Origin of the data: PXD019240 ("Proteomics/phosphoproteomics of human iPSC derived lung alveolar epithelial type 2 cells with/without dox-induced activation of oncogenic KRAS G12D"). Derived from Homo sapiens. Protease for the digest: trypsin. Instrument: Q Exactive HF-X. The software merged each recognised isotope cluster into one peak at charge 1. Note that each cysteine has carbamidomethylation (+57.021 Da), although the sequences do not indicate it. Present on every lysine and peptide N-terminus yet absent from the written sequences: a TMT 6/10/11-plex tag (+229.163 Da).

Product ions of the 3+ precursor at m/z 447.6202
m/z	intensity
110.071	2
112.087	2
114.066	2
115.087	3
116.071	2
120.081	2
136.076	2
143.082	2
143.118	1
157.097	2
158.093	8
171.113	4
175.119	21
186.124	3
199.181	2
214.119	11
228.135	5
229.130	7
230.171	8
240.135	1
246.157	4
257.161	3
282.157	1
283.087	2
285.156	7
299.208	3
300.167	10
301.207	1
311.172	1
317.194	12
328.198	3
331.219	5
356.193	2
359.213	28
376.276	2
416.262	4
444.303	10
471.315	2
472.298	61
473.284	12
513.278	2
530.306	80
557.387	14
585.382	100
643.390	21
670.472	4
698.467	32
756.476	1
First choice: ELLIIGGVAAR (0.99)
Modified residues: only the fixed ones; Chemical formula: C58[13C]4H110N15[15N]O16; Precursor error: -0.2 ppm; Share of listed intensity explained: 93%; Bonds covered: 10 of 10; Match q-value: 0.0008; Measured neutral mass: 1339.839 Da
Explained peaks: {"b3+": 585.382, "y6+": 530.306, "b2+": 472.298, "b4+": 698.467, "b1+": 359.213, "y7+": 643.390, "y1+": 175.119, "a3+": 557.387, "y3+": 317.194, "y5+": 473.284, "int GGV": 214.119, "a2+": 444.303, "y3-NH3+": 300.167, "y1-NH3+": 158.093, "intact tag": 230.171, "y2-NH3+": 229.130, "int GGVA": 285.156, "int IGG": 228.135, "a1+": 331.219, "a4+": 670.472, "y2+": 246.157, "y4+": 416.262, "int IG": 171.113, "int AA-CO": 115.087, "y6-NH3+": 513.278, "int AA": 143.082, "imm(R-NH3)": 112.087, "int GV": 157.097, "y8+": 756.476, "int IG-CO": 143.118}